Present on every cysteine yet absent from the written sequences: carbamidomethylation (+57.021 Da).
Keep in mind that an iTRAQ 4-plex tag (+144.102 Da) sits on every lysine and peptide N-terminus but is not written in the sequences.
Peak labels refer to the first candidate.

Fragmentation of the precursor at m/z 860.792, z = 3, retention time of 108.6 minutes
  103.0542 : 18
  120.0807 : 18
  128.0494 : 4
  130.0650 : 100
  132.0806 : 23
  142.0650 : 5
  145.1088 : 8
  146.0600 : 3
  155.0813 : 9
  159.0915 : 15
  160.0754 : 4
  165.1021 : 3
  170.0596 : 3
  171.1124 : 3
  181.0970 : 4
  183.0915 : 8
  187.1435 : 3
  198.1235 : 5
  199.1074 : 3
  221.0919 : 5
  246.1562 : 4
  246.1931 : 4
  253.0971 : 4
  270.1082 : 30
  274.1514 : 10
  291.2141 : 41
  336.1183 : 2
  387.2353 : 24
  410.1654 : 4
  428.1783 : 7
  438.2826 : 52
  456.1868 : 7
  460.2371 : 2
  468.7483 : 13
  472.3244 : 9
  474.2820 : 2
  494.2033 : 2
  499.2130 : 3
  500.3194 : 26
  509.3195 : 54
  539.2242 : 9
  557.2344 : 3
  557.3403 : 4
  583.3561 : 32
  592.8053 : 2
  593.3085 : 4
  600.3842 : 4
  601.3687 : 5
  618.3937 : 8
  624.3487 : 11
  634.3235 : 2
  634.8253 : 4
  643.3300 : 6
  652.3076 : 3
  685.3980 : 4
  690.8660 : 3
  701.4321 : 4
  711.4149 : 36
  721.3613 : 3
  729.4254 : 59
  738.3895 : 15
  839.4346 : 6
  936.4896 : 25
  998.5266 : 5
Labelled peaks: y1 291.21; y2 438.28; y3 509.32; y4 624.35; y5 738.39; y6 839.43; y7 936.49; y7^2+ 468.75; b1 274.15; b2 387.24; b3 500.32; b4 601.37; b5 729.43; b8 998.53; y5-17 721.36; y7-17^2+ 460.24; b4-18 583.36; b5-18 711.41; a1 246.16; a3 472.32; a5 701.43; PG internal 155.08; PT-28 internal 171.11; PT-18 internal 181.10; PT internal 199.11; PGD internal 270.11; PTND internal 428.18; PGDW internal 456.19; PTNDA internal 499.21; PGDWT internal 557.23; immonium F 120.08; immonium W 159.09; intact tag 145.11
Shortlist:
- ELLTQPGDWTLFVPTNDAFK (confident)
Modifications: only the fixed ones | Molecular formula: C115[13C]6H182N26[15N]2O34 | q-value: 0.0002 | Taxon: Homo sapiens | Neutral mass: 2579.354 Da | Order not fixed by the main ion series: P6-D8, W9-V13

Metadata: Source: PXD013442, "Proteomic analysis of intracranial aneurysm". Sampled organism(s): Homo sapiens. Cleaved with trypsin. Fragment spectra were generated by HCD and measured on LTQ Orbitrap.